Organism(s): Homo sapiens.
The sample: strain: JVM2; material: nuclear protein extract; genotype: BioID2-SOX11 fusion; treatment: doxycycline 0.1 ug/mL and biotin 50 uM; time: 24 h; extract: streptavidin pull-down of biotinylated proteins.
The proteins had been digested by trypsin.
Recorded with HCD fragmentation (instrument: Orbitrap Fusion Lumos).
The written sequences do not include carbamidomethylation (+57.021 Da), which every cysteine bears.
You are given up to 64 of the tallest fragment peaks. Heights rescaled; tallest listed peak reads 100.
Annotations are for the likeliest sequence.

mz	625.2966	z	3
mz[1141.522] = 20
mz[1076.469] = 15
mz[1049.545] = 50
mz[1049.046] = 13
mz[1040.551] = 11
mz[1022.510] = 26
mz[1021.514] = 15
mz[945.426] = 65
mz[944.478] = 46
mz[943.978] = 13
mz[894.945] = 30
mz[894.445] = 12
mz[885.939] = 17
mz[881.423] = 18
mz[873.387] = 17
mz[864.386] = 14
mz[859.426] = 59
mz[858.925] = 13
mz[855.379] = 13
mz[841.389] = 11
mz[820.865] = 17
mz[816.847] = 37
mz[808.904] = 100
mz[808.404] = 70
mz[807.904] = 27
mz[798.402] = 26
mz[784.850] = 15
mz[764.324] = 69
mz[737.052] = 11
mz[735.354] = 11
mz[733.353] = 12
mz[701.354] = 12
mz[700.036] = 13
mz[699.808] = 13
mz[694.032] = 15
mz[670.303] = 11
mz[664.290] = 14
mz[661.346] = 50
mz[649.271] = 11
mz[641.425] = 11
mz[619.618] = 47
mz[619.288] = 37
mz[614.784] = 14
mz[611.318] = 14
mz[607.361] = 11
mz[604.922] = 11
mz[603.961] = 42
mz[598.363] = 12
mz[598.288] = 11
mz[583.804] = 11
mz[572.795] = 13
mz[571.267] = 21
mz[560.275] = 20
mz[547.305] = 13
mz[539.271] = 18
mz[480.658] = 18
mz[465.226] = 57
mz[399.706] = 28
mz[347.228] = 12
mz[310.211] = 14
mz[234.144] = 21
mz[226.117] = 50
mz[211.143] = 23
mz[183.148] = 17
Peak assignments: y2+ at 234.144; y3+ at 347.228; y7++ at 399.706; y8++ at 465.226; y5+ at 547.305; y10++ at 571.267; parent-CH4SO+++ at 603.961; y11++ at 614.784; parent-H2O+++ at 619.288; parent-NH3+++ at 619.618; y6+ at 661.346; b11++ at 664.290; y12-NH3++ at 670.303; b12++ at 699.808; b6+ at 733.353; b13++ at 764.324; y14-CH4SO++ at 784.850; y7+ at 798.402; y14++ at 816.847; b14++ at 820.865; y15-CH4SO++ at 841.389; b15-H2O++ at 855.379; b15++ at 864.386; y15++ at 873.387; b8+ at 945.426; b9+ at 1076.469; y10+ at 1141.522
Best match: KIM[+15.9949]EQSPDMHNAEISK [confident, 99%]
Modified residues: oxidation on M3
Calculated monoisotopic mass: 1872.8710 Da
Precursor mass error: -1.6 ppm
Backbone bonds with an ion: 12 of 15